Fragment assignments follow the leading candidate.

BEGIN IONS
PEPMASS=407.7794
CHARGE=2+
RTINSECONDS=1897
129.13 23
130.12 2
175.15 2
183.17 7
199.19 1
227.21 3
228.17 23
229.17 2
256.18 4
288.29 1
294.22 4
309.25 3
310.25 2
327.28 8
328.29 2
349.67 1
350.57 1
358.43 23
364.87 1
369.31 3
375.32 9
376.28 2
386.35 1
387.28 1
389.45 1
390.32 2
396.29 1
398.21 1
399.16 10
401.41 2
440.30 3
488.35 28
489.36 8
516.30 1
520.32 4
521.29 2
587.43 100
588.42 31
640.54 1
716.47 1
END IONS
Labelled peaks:
y3 +SIR: 375.32
y4 +I: 488.35
y5 +V: 587.43
y5^2: 294.22
b2 +KV: 228.17
b3 +V: 327.28
b4 +I: 440.30
b3-H2O: 309.25
y3+i: 376.28
y4+i: 489.36
y5+i: 588.42
Assignment: KVVISIR 0.99
Mods: none
Precursor error: +0.8 ppm
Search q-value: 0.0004
Neutral mass: 813.544 Da

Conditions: Sample details: run type: standard; material: synthetic tryptic peptide pool. Acquired on Orbitrap Fusion ETD with CID. The fragment scans are low resolution (about ±0.5 m/z). Source: synthetic peptides.